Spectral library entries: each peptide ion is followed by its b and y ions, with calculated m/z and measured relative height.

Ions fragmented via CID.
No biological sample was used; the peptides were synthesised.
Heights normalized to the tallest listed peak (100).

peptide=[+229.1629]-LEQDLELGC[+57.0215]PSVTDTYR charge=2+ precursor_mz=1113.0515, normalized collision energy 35
<peaks>
  338.1823 [1] <y2>
  343.2543 [7] <b1>
  439.2299 [31] <y3>
  472.2969 [18] <b2>
  554.2569 [4] <y4>
  600.3555 [11] <b3>
  655.3046 [9] <y5>
  715.3824 [100] <b4>
  754.3730 [4] <y6>
  828.4664 [23] <b5>
  841.4050 [3] <y7>
  938.4578 [54] <y8>
  957.5090 [67] <b6>
  1070.5931 [43] <b7>
  1098.4884 [8] <y9>
  1127.6146 [16] <b8>
  1155.5099 [52] <y10>
  1268.5940 [46] <y11>
  1287.6453 [37] <b9>
  1397.6366 [18] <y12>
  1471.7300 [3] <b11>
  1510.7206 [68] <y13>
  1570.7985 [6] <b12>
  1625.7476 [10] <y14>
  1671.8461 [2] <b13>
  1753.8062 [9] <y15>
  1786.8730 [25] <b14>
  1882.8488 [9] <y16>
  1887.9208 [2] <b15>
</peaks>

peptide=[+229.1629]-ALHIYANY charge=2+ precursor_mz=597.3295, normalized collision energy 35
<peaks>
  296.1241 [6] <y2>
  332.7208 [9] <b4++>
  367.1612 [3] <y3>
  414.2914 [27] <b2>
  449.7710 [23] <b6++>
  506.7925 [100] <b7++>
  530.2245 [6] <y4>
  551.3503 [12] <b3>
  643.3086 [2] <y5>
  664.4344 [18] <b4>
  827.4977 [11] <b5>
  898.5348 [10] <b6>
</peaks>

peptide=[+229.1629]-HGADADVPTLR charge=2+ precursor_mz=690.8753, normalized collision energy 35
<peaks>
  367.2291 [6] <b1>
  398.6930 [2] <b6++>
  424.2506 [2] <b2>
  448.2272 [1] <b7++>
  486.3035 [6] <y4>
  495.2877 [3] <b3>
  585.3719 [100] <y5>
  610.3146 [27] <b4>
  681.3517 [5] <b5>
  771.4359 [18] <y7>
  796.3787 [85] <b6>
  886.4629 [2] <y8>
  895.4471 [11] <b7>
  957.5000 [2] <y9>
  1014.5214 [11] <y10>
  1206.6316 [2] <b10>
</peaks>

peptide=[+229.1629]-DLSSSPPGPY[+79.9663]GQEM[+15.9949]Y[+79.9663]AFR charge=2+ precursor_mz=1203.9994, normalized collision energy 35
<peaks>
  345.1971 [9] <b1>
  393.2245 [2] <y3>
  458.2812 [16] <b2>
  545.3132 [24] <b3>
  632.3453 [19] <b4>
  636.2542 [3] <y4>
  670.7245 [1] <y9++>
  719.3773 [100] <b5>
  747.7617 [16] <y11++>
  783.2896 [6] <y5>
  816.4301 [11] <b6>
  844.8145 [4] <y13++>
  888.3304 [2] <y14++>
  912.3322 [8] <y6>
  913.4828 [9] <b7>
  931.8464 [2] <y15++>
  970.5043 [16] <b8>
  975.3625 [4] <y16++>
  1031.9045 [5] <y17++>
  1040.3907 [4] <y7>
  1067.5570 [4] <b9>
  1097.4122 [27] <y8>
  1310.5867 [6] <b10>
  1340.4418 [4] <y9>
  1367.6082 [4] <b11>
  1437.4946 [7] <y10>
  1494.5161 [38] <y11>
  1495.6667 [40] <b12>
  1591.5688 [25] <y12>
  1624.7094 [14] <b13>
  1688.6216 [40] <y13>
  1771.7448 [2] <b14>
  1775.6536 [3] <y14>
  1862.6857 [4] <y15>
  1949.7177 [2] <y16>
</peaks>

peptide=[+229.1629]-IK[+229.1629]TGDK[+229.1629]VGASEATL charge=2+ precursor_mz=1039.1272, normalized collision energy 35
<peaks>
  433.2293 [1] <y4>
  591.2985 [1] <y6>
  610.3402 [3] <y10++>
  638.8510 [4] <y11++>
  648.3199 [2] <y7>
  700.5121 [8] <b2>
  715.4709 [23] <b7++>
  743.9816 [10] <b8++>
  747.3883 [3] <y8>
  779.5002 [28] <b9++>
  801.5599 [9] <b3>
  823.0162 [15] <b10++>
  858.5813 [2] <b4>
  868.0037 [14] <y13++>
  887.5375 [57] <b11++>
  923.0561 [34] <b12++>
  973.6083 [100] <b5>
  1104.6462 [39] <y9>
  1219.6731 [2] <y10>
  1276.6946 [3] <y11>
  1330.8661 [1] <b6>
  1377.7423 [5] <y12>
  1429.9346 [2] <b7>
  1735.0002 [6] <y13>
</peaks>

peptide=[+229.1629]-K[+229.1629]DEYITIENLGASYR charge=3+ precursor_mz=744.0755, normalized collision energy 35
<peaks>
  294.2177 [4] <b1++>
  338.1823 [2] <y2>
  351.7312 [97] <b2++>
  416.2525 [72] <b3++>
  425.2143 [6] <y3>
  496.2514 [7] <y4>
  497.7841 [69] <b4++>
  553.2729 [51] <y5>
  554.3262 [100] <b5++>
  587.4281 [4] <b1>
  604.8500 [83] <b6++>
  661.3920 [40] <b7++>
  666.3569 [19] <y6>
  702.4550 [9] <b2>
  725.9133 [80] <b8++>
  764.8857 [3] <y13++>
  780.3999 [48] <y7>
  782.9348 [87] <b9++>
  822.3992 [1] <y14++>
  831.4976 [6] <b3>
  839.4768 [36] <b10++>
  867.9875 [24] <b11++>
  903.5061 [14] <b12++>
  909.4424 [65] <y8>
  947.0221 [2] <b13++>
  994.5610 [12] <b4>
  1022.5266 [31] <y9>
  1028.5538 [20] <b14++>
  1107.6450 [14] <b5>
  1123.5742 [55] <y10>
  1208.6927 [4] <b6>
  1236.6583 [12] <y11>
  1321.7767 [2] <b7>
  1399.7216 [8] <y12>
  1528.7642 [13] <y13>
  1643.7911 [1] <y14>
</peaks>

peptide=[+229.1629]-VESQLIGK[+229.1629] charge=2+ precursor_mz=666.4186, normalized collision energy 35
<peaks>
  329.2386 [32] <b1>
  330.2363 [3] <y4++>
  376.2757 [20] <y1>
  433.2972 [100] <y2>
  437.7816 [1] <y6++>
  458.2812 [56] <b2>
  545.3132 [24] <b3>
  546.3813 [65] <y3>
  659.4653 [36] <y4>
  673.3718 [37] <b4>
  786.4559 [68] <b5>
  787.5239 [31] <y5>
  874.5559 [60] <y6>
  899.5400 [59] <b6>
  956.5614 [14] <b7>
  1003.5985 [57] <y7>
</peaks>

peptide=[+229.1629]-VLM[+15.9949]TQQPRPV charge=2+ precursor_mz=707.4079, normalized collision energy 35
<peaks>
  215.1390 [4] <y2>
  329.2386 [49] <b1>
  371.2401 [3] <y3>
  442.3227 [32] <b2>
  468.2929 [52] <y4>
  543.2922 [2] <y9++>
  589.3581 [10] <b3>
  596.3515 [11] <y5>
  600.3420 [100] <b8++>
  648.8684 [7] <b9++>
  690.4058 [8] <b4>
  724.4100 [17] <y6>
  818.4644 [16] <b5>
  825.4577 [26] <y7>
  946.5229 [59] <b6>
  972.4931 [23] <y8>
  1043.5757 [2] <b7>
  1085.5771 [54] <y9>
  1199.6768 [2] <b8>
</peaks>

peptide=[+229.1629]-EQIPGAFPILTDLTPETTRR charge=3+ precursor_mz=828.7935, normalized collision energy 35
<peaks>
  267.1613 [5] <y4++>
  331.2201 [4] <y2>
  359.2128 [13] <b1>
  380.2090 [15] <y6++>
  430.7329 [3] <y7++>
  432.2677 [1] <y3>
  487.2714 [76] <b2>
  533.3154 [5] <y4>
  544.7884 [4] <y9++>
  595.3122 [3] <y10++>
  600.3555 [52] <b3>
  651.8542 [7] <y11++>
  662.3580 [3] <y5>
  697.4082 [7] <b4>
  708.3963 [4] <y12++>
  754.4297 [15] <b5>
  756.9227 [17] <y13++>
  759.4108 [15] <y6>
  860.4584 [4] <y7>
  865.9754 [2] <y15++>
  894.4861 [6] <y16++>
  943.0125 [100] <y17++>
  972.5352 [49] <b7>
  973.5425 [37] <y8>
  999.5546 [14] <y18++>
  1063.5839 [7] <y19++>
  1069.5880 [3] <b8>
  1088.5695 [4] <y9>
  1155.6307 [26] <b19++>
  1182.6720 [7] <b9>
  1189.6172 [4] <y10>
  1295.7561 [2] <b10>
  1302.7012 [1] <y11>
  1511.8307 [15] <b12>
  1512.8380 [12] <y13>
  1725.9624 [1] <b14>
</peaks>

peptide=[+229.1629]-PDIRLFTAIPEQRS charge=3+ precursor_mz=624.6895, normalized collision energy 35
<peaks>
  308.6561 [1] <y5++>
  356.2212 [5] <b4++>
  390.2096 [36] <y3>
  442.2499 [100] <b2>
  519.2521 [3] <y4>
  536.8213 [3] <b7++>
  555.3340 [4] <b3>
  572.3398 [10] <b8++>
  581.3168 [3] <y10++>
  616.3049 [3] <y5>
  628.8818 [12] <b9++>
  677.4082 [1] <b10++>
  715.9094 [86] <y12++>
  729.3890 [4] <y6>
  741.9295 [28] <b11++>
  800.4261 [4] <y7>
  805.9588 [5] <b12++>
  901.4738 [3] <y8>
  1048.5422 [3] <y9>
  1143.6724 [1] <b8>
  1161.6262 [4] <y10>
  1256.7565 [3] <b9>
</peaks>

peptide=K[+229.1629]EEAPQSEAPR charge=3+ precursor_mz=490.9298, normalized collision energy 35
<peaks>
  175.1190 [1] <y1>
  244.1575 [1] <b2++>
  272.1717 [7] <y2>
  308.6788 [2] <b3++>
  343.2088 [7] <y3>
  344.1747 [16] <y6++>
  392.7010 [100] <y7++>
  428.2196 [9] <y8++>
  456.7531 [9] <b6++>
  472.2514 [7] <y4>
  487.3078 [3] <b2>
  500.2691 [4] <b7++>
  559.2834 [7] <y5>
  564.7903 [13] <b8++>
  600.3089 [11] <b9++>
  616.3503 [7] <b3>
  648.8353 [2] <b10++>
  687.3875 [55] <b4>
  784.4402 [15] <b5>
</peaks>

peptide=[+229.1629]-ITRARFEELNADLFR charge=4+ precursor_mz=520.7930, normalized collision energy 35
<peaks>
  175.1190 [4] <y1>
  276.5186 [2] <b5+++>
  300.7052 [3] <b3++>
  322.1874 [6] <y2>
  368.1928 [13] <y6++>
  411.5698 [28] <b8+++>
  414.2743 [2] <b5++>
  435.2714 [30] <y3>
  449.2645 [8] <b9+++>
  487.8085 [38] <b6++>
  510.9579 [9] <b11+++>
  546.2900 [1] <y13+++>
  549.3002 [100] <b12+++>
  550.2984 [20] <y4>
  552.3298 [3] <b7++>
  586.9949 [10] <b13+++>
  616.8511 [8] <b8++>
  621.3355 [11] <y5>
  636.0176 [5] <b14+++>
  673.3931 [3] <b9++>
  730.4146 [9] <b10++>
  735.3784 [8] <y6>
  740.8808 [3] <y12++>
  765.9331 [1] <b11++>
  823.4466 [11] <b12++>
  848.4625 [3] <y7>
  879.9886 [3] <b13++>
  977.5051 [2] <y8>
</peaks>

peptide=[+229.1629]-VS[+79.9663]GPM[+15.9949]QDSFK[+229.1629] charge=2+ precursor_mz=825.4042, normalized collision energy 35
<peaks>
  329.2386 [16] <b1>
  376.2757 [20] <y1>
  427.2345 [1] <y5++>
  496.2370 [21] <b2>
  523.3442 [12] <y2>
  553.2584 [7] <b3>
  610.3762 [100] <y3>
  650.3112 [4] <b4>
  725.4031 [12] <y4>
  797.3466 [12] <b5>
  853.4617 [6] <y5>
  925.4052 [7] <b6>
  1000.4971 [5] <y6>
  1040.4321 [44] <b7>
  1097.5498 [11] <y7>
  1127.4641 [3] <b8>
  1154.5713 [69] <y8>
  1274.5326 [4] <b9>
  1321.5697 [5] <y9>
</peaks>

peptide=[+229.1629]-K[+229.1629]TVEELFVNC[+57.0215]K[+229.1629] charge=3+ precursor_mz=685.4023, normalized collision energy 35
<peaks>
  294.2177 [2] <b1++>
  325.6783 [1] <y3++>
  344.7415 [3] <b2++>
  376.2757 [9] <y1>
  394.2757 [7] <b3++>
  448.7467 [1] <y5++>
  458.7970 [18] <b4++>
  523.3184 [69] <b5++>
  536.3064 [18] <y2>
  579.8604 [100] <b6++>
  587.4281 [1] <b1>
  634.3314 [2] <y8++>
  650.3493 [55] <y3>
  653.3946 [61] <b7++>
  688.4758 [1] <b2>
  702.9288 [34] <b8++>
  749.4177 [29] <y4>
  759.9503 [24] <b9++>
  787.5442 [1] <b3>
  839.9656 [4] <b10++>
  896.4861 [20] <y5>
  916.5868 [2] <b4>
  1009.5702 [6] <y6>
  1045.6294 [5] <b5>
  1138.6128 [3] <y7>
  1158.7135 [6] <b6>
  1267.6554 [3] <y8>
  1305.7819 [3] <b7>
  1404.8502 [2] <b8>
</peaks>